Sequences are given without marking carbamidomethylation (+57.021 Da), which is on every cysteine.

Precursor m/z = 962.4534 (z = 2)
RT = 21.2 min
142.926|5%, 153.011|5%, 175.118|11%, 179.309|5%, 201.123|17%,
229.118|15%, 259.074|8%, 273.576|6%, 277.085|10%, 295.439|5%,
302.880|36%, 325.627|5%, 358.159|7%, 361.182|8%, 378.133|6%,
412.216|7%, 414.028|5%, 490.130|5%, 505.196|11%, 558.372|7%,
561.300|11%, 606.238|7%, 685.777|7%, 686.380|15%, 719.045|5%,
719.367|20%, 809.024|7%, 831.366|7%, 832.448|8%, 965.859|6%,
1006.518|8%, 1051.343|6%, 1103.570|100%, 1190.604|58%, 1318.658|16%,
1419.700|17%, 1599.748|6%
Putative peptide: DIQ(+0.98)M(+15.99)TQSPSSLSASLGER
Confidence: 0.99
Other candidates: n/a
Molecular formula: C77H130N22O33S | Monoisotopic mass: 1922.8891 Da | Intensity explained: 68% | Measured neutral mass: 1922.892 Da
Annotation: 175.118: y1; 201.123: a2; 229.118: b2; 277.085: internal-Q(+0.98)M(+15.99); 358.159: b3; 361.182: y3; 378.133: internal-Q(+0.98)M(+15.99)T; 505.196: b4; 561.300: y5; 606.238: b5; 719.367: y7; 832.448: y8; 1006.518: y10; 1103.570: y11; 1190.604: y12; 1318.658: y13; 1419.700: y14

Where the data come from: Organism(s): Mus musculus. The sample: treatment: IgG control pull-down. Enzyme: trypsin. Spectra were acquired by HCD fragmentation; the instrument was Q Exactive.